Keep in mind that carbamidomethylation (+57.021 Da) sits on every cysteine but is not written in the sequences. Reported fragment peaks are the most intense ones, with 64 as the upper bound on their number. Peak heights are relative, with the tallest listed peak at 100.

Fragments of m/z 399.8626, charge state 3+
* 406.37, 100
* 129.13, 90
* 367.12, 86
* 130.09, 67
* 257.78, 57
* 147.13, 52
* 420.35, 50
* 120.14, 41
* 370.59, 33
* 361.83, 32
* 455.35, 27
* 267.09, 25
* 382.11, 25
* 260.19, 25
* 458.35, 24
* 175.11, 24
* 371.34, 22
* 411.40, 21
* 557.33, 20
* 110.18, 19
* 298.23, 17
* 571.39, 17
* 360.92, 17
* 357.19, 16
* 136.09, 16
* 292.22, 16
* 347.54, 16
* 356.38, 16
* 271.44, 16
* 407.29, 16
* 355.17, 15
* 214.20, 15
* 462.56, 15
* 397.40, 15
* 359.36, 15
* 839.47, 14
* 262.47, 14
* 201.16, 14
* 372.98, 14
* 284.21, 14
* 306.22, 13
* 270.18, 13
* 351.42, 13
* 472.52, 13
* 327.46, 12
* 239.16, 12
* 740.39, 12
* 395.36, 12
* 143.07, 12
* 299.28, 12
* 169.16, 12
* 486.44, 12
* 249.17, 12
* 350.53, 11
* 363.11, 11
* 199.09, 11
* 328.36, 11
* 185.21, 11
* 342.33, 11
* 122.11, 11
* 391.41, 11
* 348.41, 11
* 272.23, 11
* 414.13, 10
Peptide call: EKEALEAS(+79.97)IK 0.45 or anything else 0.55
Neutral mass: 1196.566 Da
Ions assigned: 129.13 y1-18, 147.13 y1, 260.19 y2, 357.19 y9^3+ or y7-98^2+, 367.12 parent-98^3+, 370.59 y6^2+, 406.37 y7^2+, 458.35 b4, 571.39 b5, 740.39 y6

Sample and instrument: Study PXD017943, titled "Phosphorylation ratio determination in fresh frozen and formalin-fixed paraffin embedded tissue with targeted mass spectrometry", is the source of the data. Taxonomy: Homo sapiens. Sample conditions: material: formalin-fixed paraffin-embedded brain tissue; clinical group: normal brain. Acquisition was done on Orbitrap Fusion Lumos. Low-resolution MS/MS; allow 0.5 m/z on fragment masses.